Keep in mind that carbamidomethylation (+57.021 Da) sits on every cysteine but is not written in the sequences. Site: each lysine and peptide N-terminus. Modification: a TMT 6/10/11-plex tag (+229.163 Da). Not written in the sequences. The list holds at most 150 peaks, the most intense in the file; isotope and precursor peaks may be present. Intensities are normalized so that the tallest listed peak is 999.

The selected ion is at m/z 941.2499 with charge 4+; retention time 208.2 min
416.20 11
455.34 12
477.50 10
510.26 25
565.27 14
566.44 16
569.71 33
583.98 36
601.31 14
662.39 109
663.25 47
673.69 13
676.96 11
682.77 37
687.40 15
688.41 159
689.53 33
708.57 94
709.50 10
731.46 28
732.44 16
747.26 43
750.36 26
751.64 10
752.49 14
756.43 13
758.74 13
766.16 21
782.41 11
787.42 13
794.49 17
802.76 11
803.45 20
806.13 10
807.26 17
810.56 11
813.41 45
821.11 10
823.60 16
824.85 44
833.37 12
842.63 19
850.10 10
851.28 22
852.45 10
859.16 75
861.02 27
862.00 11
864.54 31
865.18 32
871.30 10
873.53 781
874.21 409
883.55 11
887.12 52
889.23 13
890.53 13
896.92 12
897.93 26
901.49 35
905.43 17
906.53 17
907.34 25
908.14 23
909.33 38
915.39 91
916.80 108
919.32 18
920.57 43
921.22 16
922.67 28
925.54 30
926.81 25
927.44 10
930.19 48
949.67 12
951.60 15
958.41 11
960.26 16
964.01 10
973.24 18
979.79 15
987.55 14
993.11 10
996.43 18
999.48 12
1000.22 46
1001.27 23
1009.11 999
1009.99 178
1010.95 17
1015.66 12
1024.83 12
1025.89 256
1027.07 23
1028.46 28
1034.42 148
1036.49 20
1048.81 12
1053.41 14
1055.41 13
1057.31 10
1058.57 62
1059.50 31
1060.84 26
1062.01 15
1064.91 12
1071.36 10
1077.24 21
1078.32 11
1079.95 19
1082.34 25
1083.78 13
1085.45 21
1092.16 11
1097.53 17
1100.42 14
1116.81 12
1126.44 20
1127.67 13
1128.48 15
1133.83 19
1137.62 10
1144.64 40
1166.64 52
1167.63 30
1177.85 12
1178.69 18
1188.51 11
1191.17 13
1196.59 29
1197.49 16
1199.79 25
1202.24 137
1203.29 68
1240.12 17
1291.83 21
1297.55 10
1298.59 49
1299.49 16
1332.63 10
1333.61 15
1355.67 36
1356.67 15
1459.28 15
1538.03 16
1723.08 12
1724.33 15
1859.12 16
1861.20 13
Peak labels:
y4 688.41
y8 1144.64
y9 +F 1291.83
y16 2+ 1199.79
y19 3+ +FPT 915.39
y20 3+ +K 1034.42
b4 662.39
b6 +KF 1166.64
b6 2+ 583.98
b11 2+ 887.12
b13 2+ +ED 1009.11
b20 3+ 1025.89
y11 2+ or b16 3+ 873.53
b17 3+ or y6 916.80
b4 iso1 663.25
y4 iso1 689.53
b6 iso1 1167.63
Plausible peptides: {"GEMDKFPTFNFEDPKFEVLDKPQS": "99%"}
Modified residues: only the fixed ones
Calculated monoisotopic mass: 3760.9834 Da
Protein match: ATP synthase peripheral stalk subunit F6, mitochondrial (Atp5pf, P21571)
Organism: Rattus norvegicus

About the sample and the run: Sample from Rattus norvegicus. Recorded for this sample: strain: Han Wistar (RjHan:WI); time: 12 weeks on diet; diet: CDAA and CSAA animals mixed in one TMT plex. Peptides were generated by digestion with trypsin. Instrument: Orbitrap Fusion Lumos (fragmentation by CID). Fragments were measured at unit resolution, so match them within 0.5 m/z.